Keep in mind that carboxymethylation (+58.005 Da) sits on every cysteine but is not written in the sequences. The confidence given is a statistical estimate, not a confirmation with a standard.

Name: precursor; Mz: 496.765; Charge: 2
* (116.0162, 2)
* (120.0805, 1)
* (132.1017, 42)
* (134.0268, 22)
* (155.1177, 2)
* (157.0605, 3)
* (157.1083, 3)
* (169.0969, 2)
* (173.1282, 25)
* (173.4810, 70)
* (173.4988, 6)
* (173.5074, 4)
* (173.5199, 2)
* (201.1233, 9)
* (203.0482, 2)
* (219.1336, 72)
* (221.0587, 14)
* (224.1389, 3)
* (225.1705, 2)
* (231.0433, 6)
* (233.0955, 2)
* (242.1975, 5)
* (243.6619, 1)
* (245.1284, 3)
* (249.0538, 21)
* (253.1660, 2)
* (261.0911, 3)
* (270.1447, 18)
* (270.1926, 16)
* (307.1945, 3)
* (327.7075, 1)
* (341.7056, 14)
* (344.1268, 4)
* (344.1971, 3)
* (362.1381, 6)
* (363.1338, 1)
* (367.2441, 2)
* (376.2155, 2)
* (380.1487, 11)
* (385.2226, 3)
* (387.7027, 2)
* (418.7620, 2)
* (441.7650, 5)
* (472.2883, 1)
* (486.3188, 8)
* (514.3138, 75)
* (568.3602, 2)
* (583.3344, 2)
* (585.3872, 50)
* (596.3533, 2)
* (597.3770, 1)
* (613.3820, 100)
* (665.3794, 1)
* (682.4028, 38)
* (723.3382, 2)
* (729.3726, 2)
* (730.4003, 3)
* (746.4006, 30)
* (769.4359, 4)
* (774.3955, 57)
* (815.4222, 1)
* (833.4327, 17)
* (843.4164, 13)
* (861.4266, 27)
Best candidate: RLPFVCSI
ID confidence: near certain
Modified residues: only the fixed ones
Backbone bonds with an ion: 6 of 7
Neutral mass: 991.515 Da
Peak labels:
- 132.10: y1
- 219.13: y2
- 380.15: y3
- 723.34: y6
- 270.19: b2
- 367.24: b3
- 514.31: b4
- 613.38: b5
- 307.19: b5++
- 774.40: b6
- 387.70: b6++
- 861.43: b7
- 201.12: y2-H2O
- 362.14: y3-H2O
- 253.17: b2-NH3
- 596.35: b5-NH3
- 843.42: b7-H2O
- 242.20: a2
- 486.32: a4
- 585.39: a5
- 746.40: a6
- 833.43: a7
- 221.06: int. CS-CO
- 231.04: int. CS-H2O
- 233.10: int. VC-CO
- 245.13: int. PF
- 249.05: int. CS
- 261.09: int. VC
- 344.20: int. PFV
- 120.08: F immonium

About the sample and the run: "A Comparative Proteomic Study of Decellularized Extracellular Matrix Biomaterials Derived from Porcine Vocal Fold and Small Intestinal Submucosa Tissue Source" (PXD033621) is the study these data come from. Taxon: Sus scrofa. Sample conditions: material: small intestinal submucosa; treatment: decellularized (commercial). Proteins were digested with trypsin. The measurements were made on Orbitrap Fusion.